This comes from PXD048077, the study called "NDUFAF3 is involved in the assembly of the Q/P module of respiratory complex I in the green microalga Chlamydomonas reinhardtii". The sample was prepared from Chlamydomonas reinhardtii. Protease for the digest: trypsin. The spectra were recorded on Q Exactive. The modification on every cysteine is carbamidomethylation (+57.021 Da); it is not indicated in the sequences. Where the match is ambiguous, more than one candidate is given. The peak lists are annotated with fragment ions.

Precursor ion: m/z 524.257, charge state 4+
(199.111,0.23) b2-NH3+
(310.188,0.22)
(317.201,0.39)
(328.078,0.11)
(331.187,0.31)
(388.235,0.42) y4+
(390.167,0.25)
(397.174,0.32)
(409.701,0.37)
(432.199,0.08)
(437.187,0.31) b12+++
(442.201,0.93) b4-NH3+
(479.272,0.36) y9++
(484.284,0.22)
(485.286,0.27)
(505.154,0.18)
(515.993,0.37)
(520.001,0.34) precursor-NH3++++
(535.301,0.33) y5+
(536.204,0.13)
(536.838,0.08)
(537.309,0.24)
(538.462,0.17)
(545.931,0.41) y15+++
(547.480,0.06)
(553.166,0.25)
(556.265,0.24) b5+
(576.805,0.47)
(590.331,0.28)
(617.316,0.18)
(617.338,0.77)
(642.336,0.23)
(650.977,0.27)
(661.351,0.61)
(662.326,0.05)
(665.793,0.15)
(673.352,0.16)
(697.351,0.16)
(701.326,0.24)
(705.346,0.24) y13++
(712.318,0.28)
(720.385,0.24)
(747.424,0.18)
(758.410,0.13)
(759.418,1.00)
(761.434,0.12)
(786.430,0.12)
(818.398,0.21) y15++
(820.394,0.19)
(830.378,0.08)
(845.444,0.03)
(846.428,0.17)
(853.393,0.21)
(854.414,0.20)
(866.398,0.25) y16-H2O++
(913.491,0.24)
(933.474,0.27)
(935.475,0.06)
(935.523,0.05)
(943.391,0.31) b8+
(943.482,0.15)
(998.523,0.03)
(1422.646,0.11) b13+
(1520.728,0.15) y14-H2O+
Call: KSENPEEEGHTALHFAAAR (prob. 98%)
Formula: C89H136N28O31; Monoisotopic mass: 2092.9926 Da; Matched intensity: 30%; Bonds covered: 9 of 18; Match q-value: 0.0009; Organism: Chlamydomonas reinhardtii; Observed mass: 2092.999 Da; Residues the ladder does not order: K1-N4, G9-H10, T11-A12, A16-R19